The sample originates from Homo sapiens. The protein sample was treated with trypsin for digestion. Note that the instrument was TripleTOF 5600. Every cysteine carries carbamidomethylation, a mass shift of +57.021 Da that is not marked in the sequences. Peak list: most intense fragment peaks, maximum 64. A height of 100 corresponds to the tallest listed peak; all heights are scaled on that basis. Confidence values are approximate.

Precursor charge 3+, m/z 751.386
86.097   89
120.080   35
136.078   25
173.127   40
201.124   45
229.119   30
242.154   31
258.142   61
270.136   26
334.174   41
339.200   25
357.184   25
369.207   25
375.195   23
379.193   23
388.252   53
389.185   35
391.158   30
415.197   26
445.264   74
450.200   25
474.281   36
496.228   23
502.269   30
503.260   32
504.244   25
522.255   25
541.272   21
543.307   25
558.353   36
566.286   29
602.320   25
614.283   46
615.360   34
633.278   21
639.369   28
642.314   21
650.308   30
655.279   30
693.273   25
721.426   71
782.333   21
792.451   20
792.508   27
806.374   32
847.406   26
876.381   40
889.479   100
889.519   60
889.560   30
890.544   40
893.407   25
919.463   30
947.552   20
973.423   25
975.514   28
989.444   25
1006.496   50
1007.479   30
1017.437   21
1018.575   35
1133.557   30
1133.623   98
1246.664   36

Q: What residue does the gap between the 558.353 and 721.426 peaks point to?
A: The spacing of 163.073 matches tyrosine (Y), whose residue mass is 163.063.

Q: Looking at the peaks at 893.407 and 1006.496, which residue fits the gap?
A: They sit 113.089 apart, and that matches leucine or isoleucine (L/I) (residue mass 113.084).

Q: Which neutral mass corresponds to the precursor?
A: Neutral mass: 2251.136 Da; formula: (m/z − 1.00728) × 3.

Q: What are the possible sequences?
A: SLSQSFENLLDEPAYGLIQK [secure]

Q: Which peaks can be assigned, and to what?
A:
  388.25 y3+
  558.35 y5+
  721.43 y6+
  792.45 y7+
  889.52 y8+
  445.26 y8++
  1018.58 y9+
  1246.66 y11+
  201.12 b2+
  650.31 b6+
  893.41 b8+
  1006.50 b9+
  258.14 y2-NH3+
  633.28 b6-NH3+
  876.38 b8-NH3+
  989.44 b9-NH3+
  173.13 a2+
  334.17 internal YGL
  389.19 internal PAYG
  450.20 internal SQSF
  502.27 internal PAYGL
  504.24 internal FENL
  86.10 imm. L/I
  120.08 imm. F
  136.08 imm. Y

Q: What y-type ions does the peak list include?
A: y3, y5, y6, y7, y8, y9 and y11.

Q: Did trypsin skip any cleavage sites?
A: No.

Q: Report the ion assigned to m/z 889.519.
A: The peak at m/z 889.519 is assigned to y8+, which represents the last 8 residues (PAYGLIQK), charge 1+.

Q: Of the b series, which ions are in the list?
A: b2, b6, b8 and b9.